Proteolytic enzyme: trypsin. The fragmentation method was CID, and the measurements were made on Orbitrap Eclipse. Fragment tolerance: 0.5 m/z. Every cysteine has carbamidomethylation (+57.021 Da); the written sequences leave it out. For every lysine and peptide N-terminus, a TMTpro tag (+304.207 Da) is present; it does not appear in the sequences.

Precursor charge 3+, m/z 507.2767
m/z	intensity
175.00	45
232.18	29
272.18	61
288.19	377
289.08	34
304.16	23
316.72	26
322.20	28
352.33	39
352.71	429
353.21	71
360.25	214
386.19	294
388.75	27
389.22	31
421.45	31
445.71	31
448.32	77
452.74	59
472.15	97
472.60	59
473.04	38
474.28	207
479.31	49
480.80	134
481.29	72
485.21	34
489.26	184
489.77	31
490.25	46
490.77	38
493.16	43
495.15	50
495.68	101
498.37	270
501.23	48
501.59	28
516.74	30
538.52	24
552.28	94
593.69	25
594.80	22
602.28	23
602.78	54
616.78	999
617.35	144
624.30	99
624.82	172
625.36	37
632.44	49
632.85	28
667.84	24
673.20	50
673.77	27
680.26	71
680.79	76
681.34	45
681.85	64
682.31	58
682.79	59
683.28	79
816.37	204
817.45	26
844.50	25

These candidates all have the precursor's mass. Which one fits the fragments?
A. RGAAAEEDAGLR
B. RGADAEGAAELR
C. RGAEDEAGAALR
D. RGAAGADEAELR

B fits best. Matched b and y ion counts: 6 for A, 11 for B, 6 for C and 9 for D.

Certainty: near certain, 99%
What each peak is: 616.78 b10^2+ | 352.71 b4^2+ | 288.19 y2 | 816.37 y8 | 472.15 b7-18^2+ | 552.28 b9^2+ | 175.00 y1 | 817.45 y8 M+1